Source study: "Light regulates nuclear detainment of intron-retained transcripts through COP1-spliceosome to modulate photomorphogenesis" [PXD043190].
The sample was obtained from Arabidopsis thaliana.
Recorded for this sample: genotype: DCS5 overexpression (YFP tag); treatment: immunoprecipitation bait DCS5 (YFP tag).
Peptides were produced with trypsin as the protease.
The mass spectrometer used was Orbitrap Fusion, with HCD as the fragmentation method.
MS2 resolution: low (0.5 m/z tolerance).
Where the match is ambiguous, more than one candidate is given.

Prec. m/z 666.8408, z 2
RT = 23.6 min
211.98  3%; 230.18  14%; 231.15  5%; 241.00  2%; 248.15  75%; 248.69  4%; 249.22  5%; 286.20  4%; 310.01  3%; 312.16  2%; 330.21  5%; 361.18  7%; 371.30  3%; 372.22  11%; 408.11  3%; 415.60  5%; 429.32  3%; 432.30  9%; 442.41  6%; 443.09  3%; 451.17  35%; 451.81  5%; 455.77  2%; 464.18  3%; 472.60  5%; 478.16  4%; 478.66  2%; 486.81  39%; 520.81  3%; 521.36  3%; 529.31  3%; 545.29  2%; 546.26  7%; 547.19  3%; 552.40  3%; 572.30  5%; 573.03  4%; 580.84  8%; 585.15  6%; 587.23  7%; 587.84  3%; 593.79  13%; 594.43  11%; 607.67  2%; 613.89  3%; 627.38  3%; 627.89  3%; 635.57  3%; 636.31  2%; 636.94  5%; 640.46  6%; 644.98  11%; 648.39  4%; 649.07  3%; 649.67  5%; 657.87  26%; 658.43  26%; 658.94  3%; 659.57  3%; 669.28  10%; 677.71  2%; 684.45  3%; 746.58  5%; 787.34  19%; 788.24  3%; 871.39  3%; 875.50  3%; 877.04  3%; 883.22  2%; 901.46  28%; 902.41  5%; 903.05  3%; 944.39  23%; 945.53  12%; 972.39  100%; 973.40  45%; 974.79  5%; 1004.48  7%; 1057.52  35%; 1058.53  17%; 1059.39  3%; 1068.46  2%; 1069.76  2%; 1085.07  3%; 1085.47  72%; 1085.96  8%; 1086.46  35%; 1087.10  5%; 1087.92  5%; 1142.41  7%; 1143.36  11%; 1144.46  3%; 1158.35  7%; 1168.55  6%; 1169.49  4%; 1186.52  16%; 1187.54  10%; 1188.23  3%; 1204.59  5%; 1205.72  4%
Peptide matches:
1. ATREEAENAITK [99%]
PTMs: none
Theoretical neutral mass: 1331.6681 Da
Share of listed intensity explained: 62%
Backbone bonds with an ion: 9 of 11
Precursor neutral mass: 1331.667 Da
Labelled peaks:
* 972.39 = b_9
* 248.15 = y_2
* 1085.47 = b_10
* 973.40 = b_9 13C
* 486.81 = b_9²⁺
* 1057.52 = a_10
* 451.17 = b_8²⁺
* 901.46 = b_8
* 657.87 = precursor-H2O²⁺
* 944.39 = a_9
* 787.34 = b_7
* 1186.52 = b_11
* 230.18 = y_2-H2O
* 593.79 = b_11²⁺
* 1187.54 = b_11 13C
* 432.30 = y_4
* 580.84 = y_10²⁺
* 546.26 = y_5
* 1004.48 = y_9
* 361.18 = y_3
* 587.23 = b_5
* 1168.55 = b_11-H2O
* 902.41 = b_8 13C
* 788.24 = b_7 13C
* 875.50 = y_8
* 547.19 = y_5 13C
* 529.31 = y_5-NH3
* 1068.46 = b_10-NH3
* 312.16 = b_3-NH3